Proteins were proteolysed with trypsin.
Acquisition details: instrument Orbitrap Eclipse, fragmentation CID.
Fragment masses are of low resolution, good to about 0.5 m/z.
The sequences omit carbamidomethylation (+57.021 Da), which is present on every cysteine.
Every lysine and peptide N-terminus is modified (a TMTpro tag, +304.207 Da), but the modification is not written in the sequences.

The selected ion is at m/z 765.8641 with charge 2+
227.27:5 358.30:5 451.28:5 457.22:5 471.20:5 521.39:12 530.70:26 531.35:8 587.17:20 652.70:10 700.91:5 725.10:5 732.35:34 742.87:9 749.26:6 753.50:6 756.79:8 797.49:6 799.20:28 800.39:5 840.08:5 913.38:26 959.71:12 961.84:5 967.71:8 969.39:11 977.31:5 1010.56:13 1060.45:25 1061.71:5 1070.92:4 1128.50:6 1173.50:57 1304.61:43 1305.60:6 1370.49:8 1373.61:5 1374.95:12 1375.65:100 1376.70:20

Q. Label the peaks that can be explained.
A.
y2 +AH 227.27
y4 +LM 471.20
y6 +NF 732.35
y8 +YD 1010.56
b2 +TD 521.39
b4 +YD 799.20
b5 +N 913.38
b6 +F 1060.45
b7 +L 1173.50
b8 +M 1304.61
b9 +A 1375.65
parent-H2O++ 756.79
b4 isotope 800.39
b8 isotope 1305.60
b9 isotope 1376.70

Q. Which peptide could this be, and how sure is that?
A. TDYDNFLMAH (0.99)

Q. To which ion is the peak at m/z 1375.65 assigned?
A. The ion observed at m/z 1375.65 is b9. It represents the first 9 residues (TDYDNFLMA), charge 1+.

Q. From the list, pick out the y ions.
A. y2, y4, y6 and y8.